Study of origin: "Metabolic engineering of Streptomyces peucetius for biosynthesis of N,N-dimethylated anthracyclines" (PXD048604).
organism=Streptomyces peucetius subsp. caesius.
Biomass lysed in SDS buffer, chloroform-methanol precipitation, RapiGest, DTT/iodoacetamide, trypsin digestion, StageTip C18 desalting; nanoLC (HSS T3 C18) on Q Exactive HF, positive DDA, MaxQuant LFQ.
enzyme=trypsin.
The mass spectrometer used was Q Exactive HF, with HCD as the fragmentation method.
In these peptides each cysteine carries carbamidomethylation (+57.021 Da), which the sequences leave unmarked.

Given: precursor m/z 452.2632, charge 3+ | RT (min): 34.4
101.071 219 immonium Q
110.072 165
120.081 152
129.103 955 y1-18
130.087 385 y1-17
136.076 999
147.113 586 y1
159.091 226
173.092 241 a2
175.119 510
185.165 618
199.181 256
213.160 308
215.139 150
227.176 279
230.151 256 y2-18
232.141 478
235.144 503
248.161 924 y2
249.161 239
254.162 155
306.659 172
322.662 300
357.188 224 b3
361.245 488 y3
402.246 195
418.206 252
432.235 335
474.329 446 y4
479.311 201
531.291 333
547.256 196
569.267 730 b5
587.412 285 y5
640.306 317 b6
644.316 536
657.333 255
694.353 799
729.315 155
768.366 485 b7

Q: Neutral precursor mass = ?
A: 1353.768 Da = 3 × (m/z − 1.00728).

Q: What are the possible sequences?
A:
- AERPDAQILLTK	near certain

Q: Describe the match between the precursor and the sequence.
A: The theoretical m/z is 452.2611, which gives an error of +4.5 ppm.

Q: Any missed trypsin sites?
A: The peptide contains none.